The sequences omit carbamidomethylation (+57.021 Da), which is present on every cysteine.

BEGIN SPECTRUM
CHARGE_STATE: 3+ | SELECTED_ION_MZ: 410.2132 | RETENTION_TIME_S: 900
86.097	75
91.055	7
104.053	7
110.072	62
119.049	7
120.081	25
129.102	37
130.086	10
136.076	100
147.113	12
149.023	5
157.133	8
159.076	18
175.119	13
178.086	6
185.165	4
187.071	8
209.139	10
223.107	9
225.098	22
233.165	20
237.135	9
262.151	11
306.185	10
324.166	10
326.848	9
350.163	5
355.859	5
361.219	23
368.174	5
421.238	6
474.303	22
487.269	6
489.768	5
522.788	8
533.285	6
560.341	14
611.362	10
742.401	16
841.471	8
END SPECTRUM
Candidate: YSHVMHLVSR
Chance of being right: 99%
PTMs: none | Molecular formula: C54H85N17O14S | Precursor mass error: -0.4 ppm | Bonds covered: 9 of 9 | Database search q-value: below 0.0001 | Neutral mass: 1227.618 Da
Annotated peaks: 86.10 L/I immonium; 104.05 M immonium; 110.07 H immonium; 136.08 Y immonium; 175.12 y_1; 209.14 internal HV-CO; 223.11 a_2; 225.10 internal SH; 237.14 internal HV; 262.15 y_2; 306.19 y_5^2; 324.17 internal SHV; 326.85 y_8^3; 355.86 y_9^3; 361.22 y_3; 368.17 internal HVM; 421.24 y_7^2; 474.30 y_4; 489.77 y_8^2; 533.29 y_9^2; 611.36 y_5; 742.40 y_6; 841.47 y_7

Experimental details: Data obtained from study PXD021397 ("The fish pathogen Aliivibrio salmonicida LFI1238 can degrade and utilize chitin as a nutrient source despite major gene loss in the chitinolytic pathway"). The sample under study is from Aliivibrio salmonicida LFI1238. Conditions of this sample: strain: LFI1238; medium: minimal medium with 1% beta-chitin as sole carbon source; time: mid-exponential phase. Digestion of the proteins employed trypsin. Fragmentation by HCD; spectra measured on Q Exactive.